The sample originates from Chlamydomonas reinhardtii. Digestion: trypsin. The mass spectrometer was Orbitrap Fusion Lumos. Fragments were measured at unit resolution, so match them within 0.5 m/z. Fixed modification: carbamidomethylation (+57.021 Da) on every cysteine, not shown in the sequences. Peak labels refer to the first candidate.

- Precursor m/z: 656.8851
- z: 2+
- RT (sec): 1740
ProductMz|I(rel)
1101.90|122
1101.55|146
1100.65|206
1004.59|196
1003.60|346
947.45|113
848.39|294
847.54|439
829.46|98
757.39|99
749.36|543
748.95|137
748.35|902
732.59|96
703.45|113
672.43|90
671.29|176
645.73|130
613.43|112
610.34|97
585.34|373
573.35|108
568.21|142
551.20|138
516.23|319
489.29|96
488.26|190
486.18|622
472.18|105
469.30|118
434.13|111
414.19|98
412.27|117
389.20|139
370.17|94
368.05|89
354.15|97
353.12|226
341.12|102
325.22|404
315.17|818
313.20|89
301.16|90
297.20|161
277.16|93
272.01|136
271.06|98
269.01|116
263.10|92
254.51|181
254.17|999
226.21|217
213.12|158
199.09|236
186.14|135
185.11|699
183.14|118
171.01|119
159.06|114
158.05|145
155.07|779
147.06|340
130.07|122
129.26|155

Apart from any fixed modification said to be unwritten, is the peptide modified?
The answer is no.

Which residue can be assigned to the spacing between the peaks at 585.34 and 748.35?
The two peaks differ by 163.01; this matches tyrosine (Y), residue mass 163.06.

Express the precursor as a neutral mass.
That works out to 1311.756 Da: (m/z − 1.00728) × 2.

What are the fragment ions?
y1 = 147.06, y3 = 315.17, y5 = 486.18, y6 = 585.34, y7 = 748.35, y8 = 847.54, y10 = 1003.60, y11 = 1100.65, b2 = 213.12, y3-H2O = 297.20, a2 = 185.11, y8 isotope = 848.39, y10 isotope = 1004.59, y11 isotope = 1101.55

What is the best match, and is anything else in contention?
VIPGVVYVGNPAK [0.99]

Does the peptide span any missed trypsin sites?
Count: 0.

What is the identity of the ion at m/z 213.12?
The ion at m/z 213.12 is b2, corresponding to the first 2 residues (VI), charge 1+.

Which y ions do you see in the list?
y1, y3, y5, y6, y7, y8, y10 and y11.

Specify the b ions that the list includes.
b2.